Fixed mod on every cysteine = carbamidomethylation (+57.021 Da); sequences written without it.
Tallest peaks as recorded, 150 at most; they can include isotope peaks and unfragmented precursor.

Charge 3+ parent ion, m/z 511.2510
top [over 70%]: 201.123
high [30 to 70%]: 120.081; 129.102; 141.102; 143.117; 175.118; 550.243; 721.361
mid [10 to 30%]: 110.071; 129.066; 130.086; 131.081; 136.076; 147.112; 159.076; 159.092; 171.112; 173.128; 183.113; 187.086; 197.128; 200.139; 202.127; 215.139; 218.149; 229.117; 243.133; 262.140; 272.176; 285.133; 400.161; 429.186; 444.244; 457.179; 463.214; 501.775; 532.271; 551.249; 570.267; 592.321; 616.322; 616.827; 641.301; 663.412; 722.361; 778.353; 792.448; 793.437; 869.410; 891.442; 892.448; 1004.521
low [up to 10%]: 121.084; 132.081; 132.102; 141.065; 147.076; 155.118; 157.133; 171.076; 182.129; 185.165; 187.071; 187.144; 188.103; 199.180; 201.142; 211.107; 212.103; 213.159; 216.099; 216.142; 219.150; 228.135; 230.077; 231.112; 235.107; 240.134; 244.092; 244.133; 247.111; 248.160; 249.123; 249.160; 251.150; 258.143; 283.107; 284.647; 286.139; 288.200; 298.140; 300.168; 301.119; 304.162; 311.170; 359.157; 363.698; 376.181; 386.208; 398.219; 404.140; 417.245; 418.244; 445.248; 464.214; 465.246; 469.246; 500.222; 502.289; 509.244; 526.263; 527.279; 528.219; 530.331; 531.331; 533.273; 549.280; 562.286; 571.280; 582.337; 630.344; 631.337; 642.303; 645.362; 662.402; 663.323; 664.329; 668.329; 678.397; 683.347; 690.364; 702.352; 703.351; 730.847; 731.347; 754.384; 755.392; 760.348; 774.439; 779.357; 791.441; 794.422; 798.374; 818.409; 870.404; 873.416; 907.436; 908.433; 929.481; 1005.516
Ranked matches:
#1 AGDFHLLDLSSNDK (firm, 99%)
PTMs: none | Molecular formula: C66H102N18O24 | Precursor mass error: -0.2 ppm | Matched intensity: 34% | Cleavages seen: 12 of 13 | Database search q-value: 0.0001 | Measured neutral mass: 1530.731 Da
Assigned peaks: 120.081 [imm(F)], 129.102 [y1-H2O], 550.243 [y5], 110.071 [imm(H)], 147.112 [y1], 891.442 [y8], 778.353 [y7], 463.214 [y4], 869.410 [b8], 129.066 [b2], 1004.521 [y9], 262.140 [y2], 400.161 [internal DFH], 892.448 [y8 isotope], 130.086 [y1-NH3], 641.301 [b6], 457.179 [internal GDFH], 551.249 [y5 isotope], 528.219 [b5], 663.323 [y6], 1005.516 [y9 isotope], 121.084 [imm(F) isotope], 376.181 [y3], 730.847 [y13 2+], 244.092 [b3], 642.303 [b6 isotope], 664.329 [y6 isotope], 779.357 [y7 isotope], 464.214 [y4 isotope], 731.347 [y13 2+ isotope], 754.384 [b7], 216.099 [a3], 760.348 [y7-H2O], 755.392 [b7 isotope], 526.263 [b10-H2O 2+], 359.157 [y3-NH3], 398.219 [internal FHL], 500.222 [a5], 404.140 [internal SSND], 562.286 [y10-H2O 2+]

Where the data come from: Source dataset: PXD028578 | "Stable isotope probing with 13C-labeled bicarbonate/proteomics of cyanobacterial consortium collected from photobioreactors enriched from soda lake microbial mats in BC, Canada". Experimental condition: organism: cyanobacterial consortium (Candidatus Phormidium alkaliphilum with heterotrophic bacteria); material: cell pellet; treatment: 13C-bicarbonate (2% 13C); setting: stirred photobioreactor, 16:8 h light:dark. Digestion enzyme: trypsin. Mass spectrometer: Q Exactive. Fragmentation method: HCD.